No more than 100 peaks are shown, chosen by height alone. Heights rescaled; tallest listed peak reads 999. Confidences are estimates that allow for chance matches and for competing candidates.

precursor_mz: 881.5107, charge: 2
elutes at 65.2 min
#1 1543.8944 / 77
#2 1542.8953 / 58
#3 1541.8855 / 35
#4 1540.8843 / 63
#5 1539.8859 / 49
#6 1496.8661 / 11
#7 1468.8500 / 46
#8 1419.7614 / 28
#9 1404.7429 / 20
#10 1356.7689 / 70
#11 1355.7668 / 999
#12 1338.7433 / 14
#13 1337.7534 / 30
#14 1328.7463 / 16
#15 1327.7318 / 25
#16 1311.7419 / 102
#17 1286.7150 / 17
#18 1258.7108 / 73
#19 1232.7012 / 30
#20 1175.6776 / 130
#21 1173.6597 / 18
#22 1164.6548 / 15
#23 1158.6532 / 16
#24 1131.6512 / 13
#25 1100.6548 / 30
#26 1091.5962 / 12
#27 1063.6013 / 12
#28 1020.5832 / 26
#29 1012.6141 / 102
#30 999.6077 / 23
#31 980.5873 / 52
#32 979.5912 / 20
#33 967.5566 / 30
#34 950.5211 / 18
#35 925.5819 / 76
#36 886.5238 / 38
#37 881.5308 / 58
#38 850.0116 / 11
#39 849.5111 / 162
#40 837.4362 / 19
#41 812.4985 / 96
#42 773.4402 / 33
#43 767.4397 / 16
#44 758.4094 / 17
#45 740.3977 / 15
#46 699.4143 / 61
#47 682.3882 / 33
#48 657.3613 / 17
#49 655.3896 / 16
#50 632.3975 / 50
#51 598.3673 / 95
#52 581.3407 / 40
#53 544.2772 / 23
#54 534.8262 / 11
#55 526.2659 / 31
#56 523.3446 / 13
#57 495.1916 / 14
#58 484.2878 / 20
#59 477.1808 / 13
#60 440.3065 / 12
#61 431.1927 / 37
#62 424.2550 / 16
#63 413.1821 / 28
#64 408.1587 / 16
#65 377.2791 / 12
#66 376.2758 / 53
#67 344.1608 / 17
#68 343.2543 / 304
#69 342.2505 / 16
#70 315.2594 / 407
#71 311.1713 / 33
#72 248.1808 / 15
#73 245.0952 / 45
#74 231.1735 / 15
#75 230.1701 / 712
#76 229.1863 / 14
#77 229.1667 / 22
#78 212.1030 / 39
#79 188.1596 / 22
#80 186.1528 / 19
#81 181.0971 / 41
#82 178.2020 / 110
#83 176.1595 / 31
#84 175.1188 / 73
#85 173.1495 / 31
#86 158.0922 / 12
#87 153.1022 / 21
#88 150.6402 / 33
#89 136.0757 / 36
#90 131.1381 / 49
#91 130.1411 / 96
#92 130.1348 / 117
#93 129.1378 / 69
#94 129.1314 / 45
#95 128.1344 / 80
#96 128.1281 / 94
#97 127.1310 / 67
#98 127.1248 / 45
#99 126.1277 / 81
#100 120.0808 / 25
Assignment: [+229.1629]-IPM[+15.9949]YSIITPNVLR, probability 99%
Chemical formula: C78[13C]4H137N18[15N]O21S
Monoisotopic mass: 1761.0062 Da
Bonds covered: 9 of 12
Measured neutral mass: 1761.007 Da
Order taken from the database: P9-L12
Fragment annotation: {"175.1188": "y1", "598.3673": "y5", "699.4143": "y6", "812.4985": "y7", "925.5819": "y8", "1012.6141": "y9", "1175.6776": "y10", "1419.7614": "y12", "343.2543": "b1", "440.3065": "b2", "837.4362": "b5", "950.5211": "b6", "1063.6013": "b7", "1164.6548": "b8", "158.0922": "y1-NH3", "484.2878": "y4-NH3", "581.3407": "y5-NH3", "682.3882": "y6-NH3", "1158.6532": "y10-NH3", "1258.7108": "y11-CH4SO", "1355.7668": "y12-CH4SO", "523.3446": "b3-CH4SO", "773.4402": "b5-CH4SO", "886.5238": "b6-CH4SO", "999.6077": "b7-CH4SO", "1100.6548": "b8-CH4SO", "1311.7419": "b10-CH4SO", "315.2594": "a1", "849.5111": "precursor-CH4SO^2+", "311.1713": "internal-PNV", "408.1587": "internal-PM[+15.9949]Y", "424.2550": "internal-PNVL", "495.1916": "internal-PM[+15.9949]YS", "136.0757": "immonium Y", "230.1701": "whole tag", "126.1277": "reporter", "127.1248": "reporter", "127.1310": "reporter", "128.1281": "reporter", "128.1344": "reporter", "129.1314": "reporter", "129.1378": "reporter", "130.1348": "reporter", "130.1411": "reporter", "131.1381": "reporter", "231.1735": "whole tag isotope", "850.0116": "precursor-CH4SO^2+ isotope", "1356.7689": "y12-CH4SO isotope"}

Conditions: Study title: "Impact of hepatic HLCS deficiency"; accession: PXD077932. The sample originates from Mus musculus. Enzyme used for proteolysis: trypsin. Acquired on Orbitrap Fusion Lumos with HCD.